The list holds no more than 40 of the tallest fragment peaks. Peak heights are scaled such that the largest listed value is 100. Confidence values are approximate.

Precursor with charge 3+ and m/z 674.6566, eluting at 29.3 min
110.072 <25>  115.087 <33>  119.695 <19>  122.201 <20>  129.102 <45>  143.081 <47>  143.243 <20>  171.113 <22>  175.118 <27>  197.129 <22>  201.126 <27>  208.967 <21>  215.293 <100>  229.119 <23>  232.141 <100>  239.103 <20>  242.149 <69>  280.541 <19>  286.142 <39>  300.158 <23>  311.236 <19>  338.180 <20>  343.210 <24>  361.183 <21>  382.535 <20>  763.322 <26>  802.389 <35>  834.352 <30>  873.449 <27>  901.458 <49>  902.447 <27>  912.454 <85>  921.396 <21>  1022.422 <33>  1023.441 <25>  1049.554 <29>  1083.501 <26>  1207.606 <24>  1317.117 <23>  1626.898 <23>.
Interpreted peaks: {"y1 +R": 175.118, "y2 +G": 232.141, "y3 +E": 361.183, "y7": 763.322, "y8 +A": 834.352, "y9 +S": 921.396, "b7": 802.389, "b8 +V": 901.458}
ID: VRGM(+15.99)DINVVTSAATDDEGR [high, 99%]
Chemical formula: C80H136N26O33S
Calculated mass: 2020.9484 Da
Bonds covered: 8 of 18
Protein match: Large ribosomal subunit protein uL5 (rplE, P9WH83)
Observed mass: 2020.948 Da
Order not fixed by the main ion series: V1-N7, V9-T10, A13-D16

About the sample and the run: Derived from Mycobacterium tuberculosis. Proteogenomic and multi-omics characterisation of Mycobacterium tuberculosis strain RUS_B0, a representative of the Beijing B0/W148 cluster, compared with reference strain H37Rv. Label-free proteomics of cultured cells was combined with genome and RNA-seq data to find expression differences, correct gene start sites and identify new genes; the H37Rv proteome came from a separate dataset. Sample details: material: cells; medium: Middlebrook 7H9 with OADC; extract: whole-cell lysate, in-gel trypsin digest. Digestion was done with trypsin. The instrument in this experiment was Q Exactive.